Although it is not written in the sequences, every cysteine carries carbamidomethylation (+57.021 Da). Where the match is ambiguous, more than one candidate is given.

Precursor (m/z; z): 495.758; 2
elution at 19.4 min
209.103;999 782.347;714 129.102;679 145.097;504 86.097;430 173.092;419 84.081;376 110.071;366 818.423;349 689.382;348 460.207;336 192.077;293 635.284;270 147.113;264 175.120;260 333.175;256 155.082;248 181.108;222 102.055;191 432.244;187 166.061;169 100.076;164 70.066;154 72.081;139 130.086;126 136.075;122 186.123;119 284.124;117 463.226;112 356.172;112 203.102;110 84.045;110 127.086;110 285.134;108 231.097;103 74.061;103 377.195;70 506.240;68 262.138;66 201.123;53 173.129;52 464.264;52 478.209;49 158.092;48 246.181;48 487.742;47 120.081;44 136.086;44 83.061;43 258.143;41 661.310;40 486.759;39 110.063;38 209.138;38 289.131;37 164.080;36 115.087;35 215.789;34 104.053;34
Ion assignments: y1 +K (147.113) | y2 +D (262.138) | y3 +A (333.175) | y4 +V (432.244) | y7 +GSI (689.382) | y8 +E (818.423) | b2 +AT (173.092) | y1-18 (129.102) | y1-17 (130.086) | b2-18 (155.082) | b3-18 (284.124) | a2 (145.097) | internal GSI (258.143) | imm V (72.081) | imm T (74.061) | imm E-18 (84.045) | imm K-17 (84.081) | imm L/I (86.097) | imm E (102.055)
Top hit: ATEGSIVADK
Estimated probability: 99%
Not ruled out: nothing close
PTMs: none
Bonds covered: 6 of 9
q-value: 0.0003
Protein: Proteasome subunit beta (100121398, A0A7M7G7V8)
Residues: 59-68
Observed mass: 989.501 Da
Order taken from the database: A1-T2, G4-I6
Likely also present: AHFEEAMR, 2+, precursor 495.73. Ions: y1 (175.120) | b2 (209.103) | b3 (356.172) | y3 (377.195) | y4 (506.240) | y5 (635.284) | y6 (782.347)

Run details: Sample species: Nasonia vitripennis. Proteolysis: trypsin. Run on Q Exactive HF.